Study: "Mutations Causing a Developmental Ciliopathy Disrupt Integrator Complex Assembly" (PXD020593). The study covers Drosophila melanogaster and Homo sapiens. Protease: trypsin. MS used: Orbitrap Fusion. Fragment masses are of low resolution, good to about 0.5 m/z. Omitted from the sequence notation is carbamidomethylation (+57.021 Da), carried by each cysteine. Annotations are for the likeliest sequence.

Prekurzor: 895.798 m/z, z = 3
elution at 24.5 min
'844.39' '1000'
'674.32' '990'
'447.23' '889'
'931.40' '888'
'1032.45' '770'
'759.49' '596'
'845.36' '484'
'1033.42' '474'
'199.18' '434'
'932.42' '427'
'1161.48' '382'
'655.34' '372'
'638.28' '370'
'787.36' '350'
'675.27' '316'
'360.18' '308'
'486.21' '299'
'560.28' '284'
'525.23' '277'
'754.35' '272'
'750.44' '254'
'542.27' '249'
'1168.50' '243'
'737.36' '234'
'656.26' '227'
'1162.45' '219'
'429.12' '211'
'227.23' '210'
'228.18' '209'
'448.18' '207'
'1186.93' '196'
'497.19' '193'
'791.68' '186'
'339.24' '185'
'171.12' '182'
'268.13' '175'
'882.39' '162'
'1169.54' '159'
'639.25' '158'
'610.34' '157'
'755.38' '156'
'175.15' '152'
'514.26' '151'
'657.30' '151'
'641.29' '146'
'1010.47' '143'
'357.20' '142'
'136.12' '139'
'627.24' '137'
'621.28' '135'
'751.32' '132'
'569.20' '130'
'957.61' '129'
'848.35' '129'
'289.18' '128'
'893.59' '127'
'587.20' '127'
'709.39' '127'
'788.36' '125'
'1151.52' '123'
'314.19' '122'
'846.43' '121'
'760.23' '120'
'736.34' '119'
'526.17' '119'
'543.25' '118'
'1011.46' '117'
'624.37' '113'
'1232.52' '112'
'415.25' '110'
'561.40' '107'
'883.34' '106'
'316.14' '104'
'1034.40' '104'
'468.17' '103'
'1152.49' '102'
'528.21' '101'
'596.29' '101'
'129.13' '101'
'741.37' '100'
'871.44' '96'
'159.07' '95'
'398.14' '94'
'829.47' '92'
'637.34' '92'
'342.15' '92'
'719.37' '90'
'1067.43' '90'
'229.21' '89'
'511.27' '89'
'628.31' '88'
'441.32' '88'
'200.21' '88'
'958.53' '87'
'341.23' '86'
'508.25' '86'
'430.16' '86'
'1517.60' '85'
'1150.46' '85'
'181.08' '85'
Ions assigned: 844.39 is y8; 674.32 is y6; 447.23 is y4; 931.40 is y9; 1032.45 is y10; 759.49 is y15^2; 845.36 is y8 iso1; 1033.42 is y10 iso1; 199.18 is a2; 932.42 is y9 iso1; 1161.48 is y11; 655.34 is b6; 638.28 is b6-17; 787.36 is y7; 675.27 is y6 iso1; 360.18 is y3; 560.28 is y5; 525.23 is b5-17; 754.35 is b7; 542.27 is b5; 1168.50 is b11; 737.36 is b7-17; 1162.45 is y11 iso1; 429.12 is y4-18; 227.23 is b2; 448.18 is y4 iso1; 882.39 is b8; 1169.54 is b11 iso1; 639.25 is b6-17 iso1; 755.38 is b7 iso1; 175.15 is y1; 514.26 is a5; 1010.47 is b9; 289.18 is y2; 788.36 is y7 iso1; 1151.52 is b11-17; 314.19 is b3; 736.34 is b7-18; 526.17 is b5-17 iso1; 1011.46 is b9 iso1; 1232.52 is y12; 561.40 is y5 iso1; 883.34 is b8 iso1; 1152.49 is b11-17 iso1; 637.34 is b6-18; 342.15 is y3-18; 1067.43 is b10; 1517.60 is y15
Sequence: LLSNNIVQQGTPTSAETSGINISANR
Probability correct: 0.99
PTMs: none
Calculated monoisotopic mass: 2684.3729 Da
Intensity explained: 68%
Bonds covered: 21 of 25
Protein: Host cell factor (Hcf, Q9V4C8)
Protein positions: 451-476